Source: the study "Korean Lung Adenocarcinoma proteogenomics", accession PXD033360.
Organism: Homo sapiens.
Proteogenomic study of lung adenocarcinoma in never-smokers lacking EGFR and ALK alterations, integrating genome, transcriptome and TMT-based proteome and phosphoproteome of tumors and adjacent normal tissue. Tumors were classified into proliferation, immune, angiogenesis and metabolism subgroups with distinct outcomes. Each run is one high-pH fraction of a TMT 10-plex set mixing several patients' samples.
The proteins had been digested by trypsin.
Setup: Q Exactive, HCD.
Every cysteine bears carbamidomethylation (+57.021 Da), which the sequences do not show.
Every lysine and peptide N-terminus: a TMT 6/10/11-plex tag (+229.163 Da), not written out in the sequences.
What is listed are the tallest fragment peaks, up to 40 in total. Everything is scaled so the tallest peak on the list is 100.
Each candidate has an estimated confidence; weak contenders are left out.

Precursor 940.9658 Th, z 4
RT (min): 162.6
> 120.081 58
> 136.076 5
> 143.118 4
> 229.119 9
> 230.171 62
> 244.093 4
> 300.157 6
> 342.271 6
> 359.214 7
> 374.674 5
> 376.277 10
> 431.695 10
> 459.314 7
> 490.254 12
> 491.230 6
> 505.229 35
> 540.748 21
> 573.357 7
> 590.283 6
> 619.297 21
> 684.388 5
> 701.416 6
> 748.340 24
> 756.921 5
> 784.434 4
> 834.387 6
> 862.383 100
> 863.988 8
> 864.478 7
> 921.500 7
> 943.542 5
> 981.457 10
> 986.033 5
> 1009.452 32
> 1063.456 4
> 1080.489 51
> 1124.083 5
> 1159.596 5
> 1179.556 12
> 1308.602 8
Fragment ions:
ion	m/z
y1 +K	376.277
b1 +E	359.214
b2 +M	490.254
b3 +E	619.297
b4 +E	748.340
b5 +N	862.383
b6 +F	1009.452
b7 +A	1080.489
b8 +V	1179.556
b9 +E	1308.602
y2-64	459.314
y3-64	573.357
y4-64	701.416
y6-64	943.542
b7-17	1063.456
a5	834.387
a6	981.457
internal VE	229.119
internal EN	244.093
internal AVE	300.157
imm. F	120.081
imm. Y	136.076
intact tag	230.171
Peptide: EMEENFAVEAANYQDTIGRLQDEIQNM[+15.9949]K [90%]
Modified residues: oxidation on M27; Molecular formula: C154[13C]8H256N40[15N]2O56S2; Calculated mass: 3759.8126 Da